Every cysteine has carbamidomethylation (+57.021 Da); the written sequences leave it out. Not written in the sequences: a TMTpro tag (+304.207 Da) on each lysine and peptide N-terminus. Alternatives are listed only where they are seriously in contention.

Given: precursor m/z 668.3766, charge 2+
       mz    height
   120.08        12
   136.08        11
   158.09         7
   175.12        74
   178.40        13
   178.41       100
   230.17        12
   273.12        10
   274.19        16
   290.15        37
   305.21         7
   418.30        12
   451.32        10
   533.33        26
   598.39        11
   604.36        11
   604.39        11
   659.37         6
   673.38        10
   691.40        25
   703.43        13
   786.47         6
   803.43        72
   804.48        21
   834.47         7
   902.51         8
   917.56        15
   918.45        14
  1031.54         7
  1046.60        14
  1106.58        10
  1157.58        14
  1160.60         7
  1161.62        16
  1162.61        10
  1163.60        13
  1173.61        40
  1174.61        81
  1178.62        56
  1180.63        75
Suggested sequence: LDASILEDR [near certain, 99%]
Elemental formula: C51[13C]7H99N13[15N]2O20
Theoretical neutral mass: 1334.7366 Da
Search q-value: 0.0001
Taxon: Homo sapiens
Neutral mass: 1334.739 Da
Residues whose order the peaks leave open: none
Matched peaks:
ion	m/z
y1-NH3	158.09
y1	175.12
y2-NH3	273.12
y2	290.15
whole tag	305.21
b1	418.30
b2	533.33
b3	604.36
precursor-H2O^2+	659.37
b4-H2O	673.38
b4	691.40
b5-H2O	786.47
y7	803.43
b5	804.48
b6	917.56
y8	918.45
b7	1046.60

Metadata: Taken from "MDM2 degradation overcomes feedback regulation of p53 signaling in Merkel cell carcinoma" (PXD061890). Sampled organism(s): Homo sapiens. The study tests whether degrading MDM2 (KTX-049, KT-253) activates p53 more potently than inhibiting it (DS-3032) in Merkel cell carcinoma. In this dataset, virus-positive MCC cell lines MKL-1 and WaGa were treated in triplicate with DMSO, KTX-049 or DS-3032 for 1 or 24 h. Their proteomes were profiled by TMT multiplexing, with each run being one fraction of a cell-line plex. Digestion: trypsin. Spectra were recorded on Orbitrap Fusion Lumos using HCD fragmentation.